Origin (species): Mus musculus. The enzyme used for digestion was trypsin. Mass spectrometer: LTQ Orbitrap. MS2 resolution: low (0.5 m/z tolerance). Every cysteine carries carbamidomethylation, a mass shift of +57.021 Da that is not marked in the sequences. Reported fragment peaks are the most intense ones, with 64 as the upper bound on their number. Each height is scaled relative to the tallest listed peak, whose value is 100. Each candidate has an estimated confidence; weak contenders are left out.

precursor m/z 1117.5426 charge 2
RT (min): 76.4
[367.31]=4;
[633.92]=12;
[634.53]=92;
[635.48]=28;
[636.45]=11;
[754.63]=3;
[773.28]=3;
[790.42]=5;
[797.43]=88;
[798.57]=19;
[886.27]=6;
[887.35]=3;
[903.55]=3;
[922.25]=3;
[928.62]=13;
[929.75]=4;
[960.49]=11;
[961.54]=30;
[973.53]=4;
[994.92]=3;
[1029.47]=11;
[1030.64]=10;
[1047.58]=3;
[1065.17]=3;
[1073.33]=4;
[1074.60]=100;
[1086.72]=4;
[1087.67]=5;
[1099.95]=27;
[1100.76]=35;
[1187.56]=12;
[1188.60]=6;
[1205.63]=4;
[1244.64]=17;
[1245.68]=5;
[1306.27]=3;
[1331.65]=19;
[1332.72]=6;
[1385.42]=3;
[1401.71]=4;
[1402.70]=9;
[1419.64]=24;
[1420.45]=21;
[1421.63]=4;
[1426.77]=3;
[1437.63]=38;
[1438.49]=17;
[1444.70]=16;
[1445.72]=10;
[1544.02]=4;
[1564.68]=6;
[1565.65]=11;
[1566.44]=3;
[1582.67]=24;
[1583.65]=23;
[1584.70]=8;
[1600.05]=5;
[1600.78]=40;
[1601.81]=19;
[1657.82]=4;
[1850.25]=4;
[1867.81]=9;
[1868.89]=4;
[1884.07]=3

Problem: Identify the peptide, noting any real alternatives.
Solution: DLYANNVLSGGTTMYPGIADR(+6) (0.99)

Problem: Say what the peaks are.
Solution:
634.53 → y6
797.43 → y7
1600.78 → b15
1437.63 → b14
635.48 → y6 M+1
1419.64 → b14-H2O
1582.67 → b15-H2O
1583.65 → b15-H2O M+1
1420.45 → b14-H2O M+1
1601.81 → b15 M+1
798.57 → y7 M+1
1331.65 → y13
1438.49 → b14 M+1
1244.64 → y12
1444.70 → y14
928.62 → y8
1187.56 → y11
1029.47 → y9 or b10-H2O
1445.72 → y14 M+1
1867.81 → b18
1332.72 → y13 M+1
790.42 → b7
1245.68 → y12 M+1
1657.82 → y16
367.31 → y3
1868.89 → b18 M+1
973.53 → b9-NH3
1205.63 → b12
929.75 → y8 M+1
1047.58 → b10
1426.77 → y14-H2O
922.25 → y18++
903.55 → b8
773.28 → b7-NH3

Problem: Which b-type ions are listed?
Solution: b7, b8, b10, b12, b14, b15 and b18.

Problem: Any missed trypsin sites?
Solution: None.

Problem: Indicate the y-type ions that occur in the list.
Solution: y3, y6, y7, y8, y11, y12, y13, y14, y16 and y18.

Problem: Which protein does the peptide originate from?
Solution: Actin, aortic smooth muscle (Acta2, P62737), residues 294 to 314; number of other genes with the same peptide: 3.